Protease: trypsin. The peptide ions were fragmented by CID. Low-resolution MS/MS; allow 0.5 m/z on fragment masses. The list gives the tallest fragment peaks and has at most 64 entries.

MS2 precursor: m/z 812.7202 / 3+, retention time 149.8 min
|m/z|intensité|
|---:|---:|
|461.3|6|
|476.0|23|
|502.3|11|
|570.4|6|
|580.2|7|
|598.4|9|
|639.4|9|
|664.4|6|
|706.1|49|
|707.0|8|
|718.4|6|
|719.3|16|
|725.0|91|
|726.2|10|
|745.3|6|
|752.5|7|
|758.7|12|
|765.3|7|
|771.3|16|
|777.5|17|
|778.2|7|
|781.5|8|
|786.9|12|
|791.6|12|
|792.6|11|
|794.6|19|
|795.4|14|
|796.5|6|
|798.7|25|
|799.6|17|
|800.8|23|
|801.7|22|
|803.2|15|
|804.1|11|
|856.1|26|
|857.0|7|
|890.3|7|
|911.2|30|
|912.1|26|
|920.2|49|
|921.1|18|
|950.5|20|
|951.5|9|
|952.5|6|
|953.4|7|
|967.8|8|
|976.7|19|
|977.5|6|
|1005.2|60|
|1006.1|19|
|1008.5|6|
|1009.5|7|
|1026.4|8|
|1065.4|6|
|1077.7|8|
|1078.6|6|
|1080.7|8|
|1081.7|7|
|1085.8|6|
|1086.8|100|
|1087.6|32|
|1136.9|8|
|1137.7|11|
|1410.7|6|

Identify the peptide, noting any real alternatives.
YTYGIQNWPTFDPTIHPEEK, probability 99%

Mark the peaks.
502.3 (y4); 639.4 (y5); 752.5 (y6); 950.5 (y8); 476.0 (y8 2+); 1065.4 (y9); 1410.7 (y12); 706.1 (y12 2+); 856.1 (y14 2+); 920.2 (y15 2+); 976.7 (y16 2+); 1005.2 (y17 2+); 1086.8 (y18 2+); 725.0 (y18 3+); 758.7 (y19 3+); 598.4 (b5); 1026.4 (b8); 1077.7 (y18-H2O 2+); 1008.5 (b8-H2O); 1009.5 (b8-NH3); 951.5 (y8 isotope)

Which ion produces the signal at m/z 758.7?
m/z 758.7 is y19 3+: the last 19 residues (TYGIQNWPTFDPTIHPEEK), charge 3+.